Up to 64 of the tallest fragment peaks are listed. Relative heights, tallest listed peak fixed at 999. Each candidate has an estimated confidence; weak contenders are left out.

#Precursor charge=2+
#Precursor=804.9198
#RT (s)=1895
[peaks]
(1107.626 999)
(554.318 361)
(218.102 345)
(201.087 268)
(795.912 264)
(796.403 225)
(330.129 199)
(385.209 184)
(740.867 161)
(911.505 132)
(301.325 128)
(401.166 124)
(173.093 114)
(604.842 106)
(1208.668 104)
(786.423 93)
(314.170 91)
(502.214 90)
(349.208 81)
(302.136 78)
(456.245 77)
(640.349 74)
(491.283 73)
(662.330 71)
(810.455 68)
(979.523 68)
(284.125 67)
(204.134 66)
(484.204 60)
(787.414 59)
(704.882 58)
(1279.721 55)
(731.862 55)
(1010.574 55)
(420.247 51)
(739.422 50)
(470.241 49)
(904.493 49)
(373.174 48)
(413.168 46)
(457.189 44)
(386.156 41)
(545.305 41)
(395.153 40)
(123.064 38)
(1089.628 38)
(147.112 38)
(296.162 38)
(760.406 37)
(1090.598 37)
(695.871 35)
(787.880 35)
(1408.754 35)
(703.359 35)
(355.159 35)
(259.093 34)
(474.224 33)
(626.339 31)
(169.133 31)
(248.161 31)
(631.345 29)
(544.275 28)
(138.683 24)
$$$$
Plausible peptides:
#1 AEEATPVTALRHEGK [99%]
Modifications: none; Molecular formula: C68H113N21O24; Calculated mass: 1607.8267 Da; Matched intensity: 65%; Backbone bonds with an ion: 12 of 14; Measured neutral mass: 1607.825 Da; Stretches of unproven order: A1-E2, H12-E13
Marked peaks: y1+ = 147.112, a2+ = 173.093, b2+ = 201.087, y2+ = 204.134, int. EE = 259.093, a3+ = 302.136, b3+ = 330.129, a4+ = 373.174, b4+ = 401.166, y4+ = 470.241, b5-H2O+ = 484.204, b5+ = 502.214, y10-H2O++ = 545.305, y10++ = 554.318, y11++ = 604.842, y5+ = 626.339, y12-H2O++ = 631.345, y13-H2O++ = 695.871, b13++ = 703.359, y13++ = 704.882, b14++ = 731.862, y6+ = 739.422, y14-H2O++ = 760.406, prec-H2O++ = 795.912, prec-NH3++ = 796.403, y7+ = 810.455, y8+ = 911.505, y9+ = 1010.574, y10-H2O+ = 1089.628, y10-NH3+ = 1090.598, y10+ = 1107.626, y11+ = 1208.668, y12+ = 1279.721, y13+ = 1408.754

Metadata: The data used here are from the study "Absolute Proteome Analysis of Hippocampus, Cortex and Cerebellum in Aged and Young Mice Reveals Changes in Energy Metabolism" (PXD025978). The sample material stems from Mus musculus. Experimental condition: strain: C57BL/10J; extract: SDS lysate, MED FASP LysC and trypsin digest. Enzyme: trypsin. How were the spectra acquired? On Q Exactive HF, using HCD.